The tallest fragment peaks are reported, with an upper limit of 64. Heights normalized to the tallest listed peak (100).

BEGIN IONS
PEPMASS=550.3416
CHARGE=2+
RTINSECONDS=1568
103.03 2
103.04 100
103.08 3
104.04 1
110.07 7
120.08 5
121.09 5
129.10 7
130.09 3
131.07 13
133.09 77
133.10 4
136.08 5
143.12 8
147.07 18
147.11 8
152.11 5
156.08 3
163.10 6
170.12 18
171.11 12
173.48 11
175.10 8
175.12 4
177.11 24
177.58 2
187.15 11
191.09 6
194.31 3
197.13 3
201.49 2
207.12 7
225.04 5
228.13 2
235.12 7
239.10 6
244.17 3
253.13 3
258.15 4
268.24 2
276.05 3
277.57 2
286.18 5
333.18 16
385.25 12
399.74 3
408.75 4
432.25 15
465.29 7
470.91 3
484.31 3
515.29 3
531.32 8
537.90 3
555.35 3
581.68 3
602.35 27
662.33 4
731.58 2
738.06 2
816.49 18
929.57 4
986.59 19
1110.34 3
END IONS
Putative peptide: IGLK[hydroxyisobutyryl]AVVGEK
Posterior probability: 75%
Other contenders: LGLK[hydroxyisobutyryl]AVVGEK, 15%
Observed mass: 1098.669 Da
Peak annotations, assuming the first: 129.10: y1-H2O, 130.09: y1-NH3, 143.12: a2, 147.11: y1, 171.11: b2, 258.15: y2-H2O, 333.18: y3, 385.25: internal-GLK[hydroxyisobutyryl], 399.74: y7-H2O 2+, 408.75: y7 2+, 432.25: y4, 465.29: y8 2+, 531.32: y5, 602.35: y6, 816.49: y7, 929.57: y8, 986.59: y9

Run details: The sample derives from Mus musculus. Digestion enzyme: trypsin. The instrument was Q Exactive Plus, and the fragmentation method was HCD.